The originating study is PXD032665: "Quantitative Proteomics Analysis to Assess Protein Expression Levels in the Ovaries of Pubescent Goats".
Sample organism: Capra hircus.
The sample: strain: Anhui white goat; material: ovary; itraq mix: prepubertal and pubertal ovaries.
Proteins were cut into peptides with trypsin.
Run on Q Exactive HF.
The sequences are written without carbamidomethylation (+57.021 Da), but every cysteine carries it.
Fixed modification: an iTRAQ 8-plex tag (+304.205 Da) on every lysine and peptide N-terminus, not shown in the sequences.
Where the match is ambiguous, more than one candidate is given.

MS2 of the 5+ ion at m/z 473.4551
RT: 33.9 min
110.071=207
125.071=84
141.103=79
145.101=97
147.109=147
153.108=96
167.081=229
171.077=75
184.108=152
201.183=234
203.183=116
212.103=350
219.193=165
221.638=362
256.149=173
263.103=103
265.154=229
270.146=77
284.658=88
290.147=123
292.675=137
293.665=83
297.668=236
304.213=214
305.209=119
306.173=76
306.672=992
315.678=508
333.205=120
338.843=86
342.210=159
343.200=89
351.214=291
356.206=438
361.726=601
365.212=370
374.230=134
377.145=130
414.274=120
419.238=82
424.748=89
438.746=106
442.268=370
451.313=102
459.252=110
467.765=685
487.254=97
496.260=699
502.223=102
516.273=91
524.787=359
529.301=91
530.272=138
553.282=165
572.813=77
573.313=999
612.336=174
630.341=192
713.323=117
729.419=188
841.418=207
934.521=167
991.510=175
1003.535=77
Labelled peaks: 451.313 [y1], 304.213 [y2^2+], 361.726 [y3^2+], 419.238 [y4^2+], 934.521 [y5], 467.765 [y5^2+], 524.787 [y6^2+], 573.313 [y7^2+], 442.268 [b1], 221.638 [b1^2+], 529.301 [b2], 265.154 [b2^2+], 315.678 [b3^2+], 729.419 [b4], 365.212 [b4^2+], 438.746 [b5^2+], 991.510 [b6], 496.260 [b6^2+], 553.282 [b7^2+], 459.252 [y5-NH3^2+], 516.273 [y6-NH3^2+], 256.149 [b2-H2O^2+], 306.672 [b3-H2O^2+], 356.206 [b4-H2O^2+], 487.254 [b6-H2O^2+], 414.274 [a1], 184.108 [int(PN-CO)], 212.103 [int(PN)], 263.103 [int(FD)], 377.145 [int(FDN)], 110.071 [imm(H)]
Peptide matches: {"HSTVFDNLPNPDDRK": "99%"}
Molecular formula: C89[13C]14H163N29[15N]2O32; Explained intensity: 69%; Bonds covered: 14 of 14; Order taken from the database: none